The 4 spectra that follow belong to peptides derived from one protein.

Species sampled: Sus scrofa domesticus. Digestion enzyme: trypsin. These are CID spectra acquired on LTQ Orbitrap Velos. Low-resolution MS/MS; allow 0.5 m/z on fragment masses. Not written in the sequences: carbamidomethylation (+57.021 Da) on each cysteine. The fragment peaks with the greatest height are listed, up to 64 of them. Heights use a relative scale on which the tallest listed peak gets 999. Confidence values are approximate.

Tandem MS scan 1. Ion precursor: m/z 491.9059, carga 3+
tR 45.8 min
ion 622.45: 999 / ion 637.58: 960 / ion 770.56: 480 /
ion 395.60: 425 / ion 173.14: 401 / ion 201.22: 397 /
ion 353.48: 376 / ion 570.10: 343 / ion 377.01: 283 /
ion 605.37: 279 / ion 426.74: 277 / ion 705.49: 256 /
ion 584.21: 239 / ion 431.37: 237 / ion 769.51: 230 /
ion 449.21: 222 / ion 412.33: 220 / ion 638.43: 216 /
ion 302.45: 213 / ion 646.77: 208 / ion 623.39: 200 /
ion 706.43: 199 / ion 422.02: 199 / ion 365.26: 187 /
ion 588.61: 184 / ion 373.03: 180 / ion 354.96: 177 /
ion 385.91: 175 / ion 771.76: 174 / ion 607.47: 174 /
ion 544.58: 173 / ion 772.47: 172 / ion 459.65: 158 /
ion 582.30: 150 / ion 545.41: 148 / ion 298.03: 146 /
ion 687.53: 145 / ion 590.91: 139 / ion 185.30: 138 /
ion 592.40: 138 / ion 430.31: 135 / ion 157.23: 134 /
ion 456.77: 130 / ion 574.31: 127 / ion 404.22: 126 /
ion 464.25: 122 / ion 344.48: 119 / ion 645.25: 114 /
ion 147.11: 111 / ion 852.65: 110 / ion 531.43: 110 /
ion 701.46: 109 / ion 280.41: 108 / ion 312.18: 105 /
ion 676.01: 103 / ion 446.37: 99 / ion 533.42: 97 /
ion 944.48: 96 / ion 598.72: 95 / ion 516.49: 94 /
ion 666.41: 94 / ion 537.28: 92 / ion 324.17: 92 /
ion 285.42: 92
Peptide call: TVTFQQFQEAM[+15.9949]K, high
Matched peaks: y1 = 147.11, y3 = 365.26, y5 = 622.45, y6 = 769.51, y10²⁺ = 637.58, b2 = 201.22, b6 = 705.49, b6²⁺ = 353.48, b7²⁺ = 426.74, b10²⁺ = 590.91, y5-NH3 = 605.37, b4-H2O = 431.37, b6-H2O²⁺ = 344.48, a2 = 173.14, y7²⁺ or b4 = 449.21, y5 M+1 = 623.39

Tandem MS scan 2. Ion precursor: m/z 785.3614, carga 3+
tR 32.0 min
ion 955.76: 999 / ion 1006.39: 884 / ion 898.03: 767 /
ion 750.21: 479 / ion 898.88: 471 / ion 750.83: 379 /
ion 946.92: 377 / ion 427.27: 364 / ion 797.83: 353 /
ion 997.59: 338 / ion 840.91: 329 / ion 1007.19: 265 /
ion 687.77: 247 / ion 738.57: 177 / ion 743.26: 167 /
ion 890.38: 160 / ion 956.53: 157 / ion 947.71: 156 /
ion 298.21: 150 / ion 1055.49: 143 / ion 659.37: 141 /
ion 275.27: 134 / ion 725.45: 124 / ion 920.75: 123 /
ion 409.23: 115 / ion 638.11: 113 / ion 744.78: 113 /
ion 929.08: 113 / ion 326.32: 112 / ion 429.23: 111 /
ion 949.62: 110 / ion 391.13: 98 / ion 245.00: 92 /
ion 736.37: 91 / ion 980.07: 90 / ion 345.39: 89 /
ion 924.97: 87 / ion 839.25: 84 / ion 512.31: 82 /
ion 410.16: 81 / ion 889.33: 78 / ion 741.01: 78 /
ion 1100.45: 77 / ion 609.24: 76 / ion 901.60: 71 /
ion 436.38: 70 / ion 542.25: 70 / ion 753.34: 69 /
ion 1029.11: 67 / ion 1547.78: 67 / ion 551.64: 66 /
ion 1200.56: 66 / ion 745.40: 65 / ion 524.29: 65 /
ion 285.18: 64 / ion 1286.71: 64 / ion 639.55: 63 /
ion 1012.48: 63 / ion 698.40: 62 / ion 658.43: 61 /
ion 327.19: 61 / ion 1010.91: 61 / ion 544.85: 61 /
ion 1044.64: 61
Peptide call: EDVTDNSGYVSGYKGAGTYDKK, high
Matched peaks: y2 = 275.27, y8 = 839.25, y12²⁺ = 638.11, y13²⁺ = 687.77, y15²⁺ = 797.83, y16²⁺ = 840.91, y17²⁺ = 898.03, y18²⁺ = 955.76, y19²⁺ = 1006.39, y20²⁺ = 1055.49, b2 = 245.00, b18²⁺ = 901.60, y9-H2O = 949.62, b4-H2O = 427.27, b5-H2O = 542.25, b7-H2O = 743.26

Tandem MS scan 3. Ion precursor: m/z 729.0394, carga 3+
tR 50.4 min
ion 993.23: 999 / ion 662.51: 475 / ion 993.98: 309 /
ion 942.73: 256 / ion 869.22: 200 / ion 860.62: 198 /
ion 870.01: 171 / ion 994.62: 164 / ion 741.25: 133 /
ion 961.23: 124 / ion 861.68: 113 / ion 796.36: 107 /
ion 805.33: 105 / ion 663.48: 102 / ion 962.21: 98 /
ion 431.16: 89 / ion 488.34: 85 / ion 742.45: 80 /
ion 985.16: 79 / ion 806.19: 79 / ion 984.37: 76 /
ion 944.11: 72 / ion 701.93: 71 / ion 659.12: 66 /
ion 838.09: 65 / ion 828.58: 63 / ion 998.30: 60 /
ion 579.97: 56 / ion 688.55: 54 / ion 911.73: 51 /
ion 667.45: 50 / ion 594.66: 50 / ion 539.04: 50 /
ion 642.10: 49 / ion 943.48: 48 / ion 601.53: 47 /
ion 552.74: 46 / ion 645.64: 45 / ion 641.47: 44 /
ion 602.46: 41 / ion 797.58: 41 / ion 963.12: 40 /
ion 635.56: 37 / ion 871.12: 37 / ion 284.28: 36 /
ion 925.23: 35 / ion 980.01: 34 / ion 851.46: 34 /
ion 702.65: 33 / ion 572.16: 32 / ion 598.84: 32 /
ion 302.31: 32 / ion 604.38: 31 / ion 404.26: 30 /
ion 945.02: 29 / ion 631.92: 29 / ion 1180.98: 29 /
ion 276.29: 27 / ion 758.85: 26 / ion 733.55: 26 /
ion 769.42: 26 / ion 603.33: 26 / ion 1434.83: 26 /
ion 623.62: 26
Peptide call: TVTFQQFQEAM[+15.9949]KELGQKR, high
Matched peaks: y4 = 488.34, y5 = 601.53, y9²⁺ = 539.04, y11²⁺ = 667.45, y12²⁺ = 741.25, y13²⁺ = 805.33, y15²⁺ = 942.73, y16²⁺ = 993.23, y16³⁺ = 662.51, b3 = 302.31, y3 or b4-H2O = 431.16, y13-NH3²⁺ or y13-H2O²⁺ = 796.36, y14²⁺ or b15-H2O²⁺ = 869.22

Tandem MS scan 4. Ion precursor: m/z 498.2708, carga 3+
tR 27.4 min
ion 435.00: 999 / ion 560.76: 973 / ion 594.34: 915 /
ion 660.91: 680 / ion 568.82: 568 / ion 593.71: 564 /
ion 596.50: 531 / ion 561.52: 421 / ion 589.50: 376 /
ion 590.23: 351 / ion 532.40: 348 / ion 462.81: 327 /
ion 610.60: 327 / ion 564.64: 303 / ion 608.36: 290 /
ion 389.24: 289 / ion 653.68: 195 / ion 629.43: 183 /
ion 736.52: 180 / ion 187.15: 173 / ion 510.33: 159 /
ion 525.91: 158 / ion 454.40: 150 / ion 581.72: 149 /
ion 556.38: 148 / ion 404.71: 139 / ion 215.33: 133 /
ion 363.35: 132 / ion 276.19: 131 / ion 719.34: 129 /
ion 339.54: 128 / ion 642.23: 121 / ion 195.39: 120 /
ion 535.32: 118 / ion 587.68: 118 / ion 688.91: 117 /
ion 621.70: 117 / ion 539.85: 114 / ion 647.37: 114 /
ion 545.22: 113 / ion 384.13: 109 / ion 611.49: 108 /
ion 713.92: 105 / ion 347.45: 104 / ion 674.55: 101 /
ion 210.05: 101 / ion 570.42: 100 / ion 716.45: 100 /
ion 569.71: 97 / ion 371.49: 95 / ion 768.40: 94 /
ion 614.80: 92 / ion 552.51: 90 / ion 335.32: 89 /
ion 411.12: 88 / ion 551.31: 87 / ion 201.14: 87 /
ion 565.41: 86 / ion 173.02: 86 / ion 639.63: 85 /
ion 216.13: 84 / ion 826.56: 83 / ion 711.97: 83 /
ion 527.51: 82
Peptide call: ATTVGGVSRLTDTSK, high
Matched peaks: y3 = 335.32, y5 = 551.31, y8²⁺ = 454.40, y10²⁺ = 532.40, y11²⁺ = 560.76, y12²⁺ = 610.60, y13²⁺ = 660.91, b2 = 173.02, y6-NH3 = 647.37, b10-H2O²⁺ = 462.81

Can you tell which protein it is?
Tubulin polymerization promoting protein family member 2 (TPPP2, A0A8D0QLY7).

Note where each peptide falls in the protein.
TVTFQQFQEAMK (64-75), TVTFQQFQEAMKELGQKR (64-81), ATTVGGVSRLTDTSK (111-125), EDVTDNSGYVSGYKGAGTYDKK (147-168).

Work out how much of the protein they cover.
55 of 171 residues covered (32%).